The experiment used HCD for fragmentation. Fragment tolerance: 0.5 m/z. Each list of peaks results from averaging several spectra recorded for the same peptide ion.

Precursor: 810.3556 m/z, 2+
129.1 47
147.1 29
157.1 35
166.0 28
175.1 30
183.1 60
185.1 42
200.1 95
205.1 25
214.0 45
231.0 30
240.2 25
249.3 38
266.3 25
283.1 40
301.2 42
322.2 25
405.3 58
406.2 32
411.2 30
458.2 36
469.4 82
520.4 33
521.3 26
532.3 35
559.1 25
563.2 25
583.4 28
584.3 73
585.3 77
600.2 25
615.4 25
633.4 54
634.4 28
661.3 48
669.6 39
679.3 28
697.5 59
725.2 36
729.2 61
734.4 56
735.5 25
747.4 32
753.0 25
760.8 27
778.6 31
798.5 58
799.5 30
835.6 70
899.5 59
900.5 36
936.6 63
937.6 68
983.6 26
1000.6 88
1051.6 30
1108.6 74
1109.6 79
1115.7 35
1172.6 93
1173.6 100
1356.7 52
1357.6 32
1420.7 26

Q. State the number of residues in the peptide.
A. Number of residues: 14.

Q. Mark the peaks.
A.
y(1): 175.1
y(2): 322.2
y(3): 469.4
y(4): 584.3
y(6): 798.5
y(7): 899.5
y(8): 1000.6
y(9): 1115.7
y(10): 1172.6
y(12): 1420.7
b(2): 200.1
b(3): 301.2
y(1)-H2O: 157.1
y(8)-NH3: 983.6
b(2)-NH3: 183.1
b(3)-H2O: 283.1
y(6) iso1: 799.5
y(7) iso1: 900.5

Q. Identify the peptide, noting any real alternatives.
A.
1. AQTM[+15.9949]GDTTTLDFM[+15.9949]R (0.99)

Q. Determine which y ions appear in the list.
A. y1, y2, y3, y4, y6, y7, y8, y9, y10 and y12.